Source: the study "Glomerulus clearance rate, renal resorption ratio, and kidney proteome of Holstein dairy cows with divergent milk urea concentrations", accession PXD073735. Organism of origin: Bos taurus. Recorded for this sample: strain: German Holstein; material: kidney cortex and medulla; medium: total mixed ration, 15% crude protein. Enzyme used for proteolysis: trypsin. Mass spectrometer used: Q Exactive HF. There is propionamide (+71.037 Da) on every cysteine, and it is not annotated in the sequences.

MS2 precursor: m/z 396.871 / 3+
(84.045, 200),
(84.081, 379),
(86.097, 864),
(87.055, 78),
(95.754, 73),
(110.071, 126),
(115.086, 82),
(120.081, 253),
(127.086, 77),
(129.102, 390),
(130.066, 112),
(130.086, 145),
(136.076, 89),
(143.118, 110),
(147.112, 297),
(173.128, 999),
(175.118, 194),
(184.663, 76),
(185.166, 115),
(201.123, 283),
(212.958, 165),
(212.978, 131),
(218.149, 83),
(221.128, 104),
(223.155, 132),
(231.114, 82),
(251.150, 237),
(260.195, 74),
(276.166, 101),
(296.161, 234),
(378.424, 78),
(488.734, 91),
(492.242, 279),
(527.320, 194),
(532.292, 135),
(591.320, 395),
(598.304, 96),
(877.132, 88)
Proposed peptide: HIPYSVSETR [98%]
Modifications: none
Chemical formula: C52H81N15O17
Calculated monoisotopic mass: 1187.5935 Da
Matched intensity: 39%
Cleavages seen: 5 of 9
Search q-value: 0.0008
Organism: Bos taurus
Order not fixed by the main ion series: H1-I2, P3-S5, S7-E8
Marked peaks: 84.045 (immonium E-H2O) | 86.097 (immonium L/I) | 110.071 (immonium H) | 136.076 (immonium Y) | 175.118 (y1+) | 223.155 (a2+) | 251.150 (b2+) | 276.166 (y2+) | 296.161 (y5++) | 492.242 (y4+) | 591.320 (y5+) | 598.304 (b5+)